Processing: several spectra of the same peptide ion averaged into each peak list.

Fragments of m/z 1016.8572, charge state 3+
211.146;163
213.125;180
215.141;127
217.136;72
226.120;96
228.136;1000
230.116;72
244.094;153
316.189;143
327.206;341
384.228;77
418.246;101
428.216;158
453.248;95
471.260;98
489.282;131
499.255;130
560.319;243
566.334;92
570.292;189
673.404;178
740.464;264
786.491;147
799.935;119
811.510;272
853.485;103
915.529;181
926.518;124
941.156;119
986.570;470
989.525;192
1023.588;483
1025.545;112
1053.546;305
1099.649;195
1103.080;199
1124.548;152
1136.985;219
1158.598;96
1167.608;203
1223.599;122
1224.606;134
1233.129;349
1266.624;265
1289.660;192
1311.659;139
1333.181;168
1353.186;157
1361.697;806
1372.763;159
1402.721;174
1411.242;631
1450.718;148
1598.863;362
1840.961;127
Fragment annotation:
mz,ion
418.246,y3 +KDR
489.282,y4 +A
560.319,y5 +A
673.404,y6 +L
786.491,y7 +L
915.529,y8 +E
986.570,y9 +A
1099.649,y10 +I
1372.763,y12 +SW
1598.863,y14 +PE
799.935,y14^2
1840.961,y16 +NQ
989.525,y17^2 +H
1053.546,y19^2 +GA
1103.080,y20^2 +V
1167.608,y21^2 +E
1233.129,y22^2 +M
1289.660,y23^2 +L
1333.181,y24^2 +S
1361.697,y25^2 +G
1411.242,y26^2 +V
941.156,y26^3
228.136,b2 +NI
327.206,b3 +V
384.228,b4 +G
471.260,b5 +S
1450.718,b14
1158.598,y21-H2O^2
1224.606,y22-NH3^2
1353.186,y25-NH3^2
1402.721,y26-NH3^2
453.248,b5-H2O
566.334,b6-H2O
226.120,int QP
Candidate: NIVGSLMEVGAHNQPESWIAELLAAKDR
Certainty: almost certain, 99%
Modified residues: none; Molecular formula: C133H214N38O42S; Share of listed intensity explained: 69%; Taxon: Escherichia coli

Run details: Taxonomy: Escherichia coli. Fragmented by HCD.